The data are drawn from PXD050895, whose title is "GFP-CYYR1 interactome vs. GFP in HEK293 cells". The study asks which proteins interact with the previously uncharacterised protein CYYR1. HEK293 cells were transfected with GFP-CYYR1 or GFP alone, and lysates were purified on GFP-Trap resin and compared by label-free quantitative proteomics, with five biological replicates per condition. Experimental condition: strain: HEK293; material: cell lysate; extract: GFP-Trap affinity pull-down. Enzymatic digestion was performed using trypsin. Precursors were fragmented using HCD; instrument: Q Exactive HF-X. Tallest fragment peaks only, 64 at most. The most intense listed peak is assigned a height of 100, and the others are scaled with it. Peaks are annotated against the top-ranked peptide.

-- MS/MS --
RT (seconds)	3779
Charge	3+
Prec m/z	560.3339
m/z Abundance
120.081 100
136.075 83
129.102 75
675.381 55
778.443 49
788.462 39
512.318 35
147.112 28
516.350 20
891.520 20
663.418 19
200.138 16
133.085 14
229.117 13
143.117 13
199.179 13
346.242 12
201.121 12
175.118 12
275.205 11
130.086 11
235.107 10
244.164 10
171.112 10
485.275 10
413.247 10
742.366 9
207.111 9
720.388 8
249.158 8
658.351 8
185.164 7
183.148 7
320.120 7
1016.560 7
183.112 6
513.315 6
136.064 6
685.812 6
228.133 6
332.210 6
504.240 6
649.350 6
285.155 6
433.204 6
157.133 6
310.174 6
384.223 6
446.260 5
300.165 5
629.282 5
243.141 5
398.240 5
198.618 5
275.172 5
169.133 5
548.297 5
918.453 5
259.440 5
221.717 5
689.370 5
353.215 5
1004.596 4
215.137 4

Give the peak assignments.
ion	m/z
y1 +K	147.112
y2 +K	275.205
y3 +A	346.242
y5 +GL	516.350
y6 +F	663.418
y6++	332.210
y7 +D	778.443
y8 +I	891.520
y8++	446.260
y9 +I	1004.596
b3 +KGN	300.165
b4 +L	413.247
b5 +V	512.318
b6 +Y	675.381
b7 +I	788.462
b9 +ID	1016.560
y1-H2O	129.102
y1-NH3	130.086
b4-NH3++	198.618
b6-NH3	658.351
GL-CO internal	143.117
GL internal	171.112
AK internal	200.138
ID-CO internal	201.121
NL internal	228.133
ID internal	229.117
GNL internal	285.155
DFG internal	320.120
GNLV internal	384.223
IDFG internal	433.204
F immonium	120.081
Y immonium	136.075

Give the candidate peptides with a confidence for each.
- KGNLVYIIDFGLAKK (prob. 99%)

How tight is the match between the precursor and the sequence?
The expected m/z is 560.3345, making the error -1.1 ppm.

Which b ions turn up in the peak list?
b3, b4, b5, b6, b7 and b9.